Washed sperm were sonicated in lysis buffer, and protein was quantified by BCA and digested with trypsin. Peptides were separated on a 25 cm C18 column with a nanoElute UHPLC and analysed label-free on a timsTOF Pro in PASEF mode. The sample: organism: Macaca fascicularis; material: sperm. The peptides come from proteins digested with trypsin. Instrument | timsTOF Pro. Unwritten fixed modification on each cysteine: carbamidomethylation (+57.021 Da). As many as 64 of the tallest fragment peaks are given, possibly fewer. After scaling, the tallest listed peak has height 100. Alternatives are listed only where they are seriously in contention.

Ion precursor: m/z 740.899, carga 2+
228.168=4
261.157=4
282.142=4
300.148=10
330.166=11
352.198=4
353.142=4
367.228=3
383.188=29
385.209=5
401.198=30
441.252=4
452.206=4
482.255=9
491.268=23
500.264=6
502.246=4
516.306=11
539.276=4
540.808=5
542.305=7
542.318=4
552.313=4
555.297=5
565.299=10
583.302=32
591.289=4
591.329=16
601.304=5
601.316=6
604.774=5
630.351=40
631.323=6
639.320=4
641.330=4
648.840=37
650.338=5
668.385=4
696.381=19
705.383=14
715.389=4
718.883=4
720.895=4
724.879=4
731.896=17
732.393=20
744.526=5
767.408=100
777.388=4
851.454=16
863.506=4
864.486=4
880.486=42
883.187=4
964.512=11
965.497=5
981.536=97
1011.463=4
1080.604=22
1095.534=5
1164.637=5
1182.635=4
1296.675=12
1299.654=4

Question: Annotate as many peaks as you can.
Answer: [(516.31, "y4"), (630.35, "y5"), (767.41, "y6"), (880.49, "y7"), (981.54, "y8"), (491.27, "y8++"), (1080.60, "y9"), (540.81, "y9++"), (591.33, "y10++"), (1296.68, "y11"), (648.84, "y11++"), (705.38, "y12++"), (300.15, "b3"), (401.20, "b4"), (500.26, "b5"), (601.32, "b6"), (851.45, "b8"), (965.50, "b9"), (964.51, "y8-NH3"), (1164.64, "y10-NH3"), (282.14, "b3-H2O"), (383.19, "b4-H2O"), (482.26, "b5-H2O"), (583.30, "b6-H2O"), (696.38, "b7-H2O"), (731.90, "precursor-H2O++"), (732.39, "precursor-NH3++")]

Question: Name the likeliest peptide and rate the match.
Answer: ALDTVTIHNEVLR
ID confidence: 99%
Close rivals: none in contention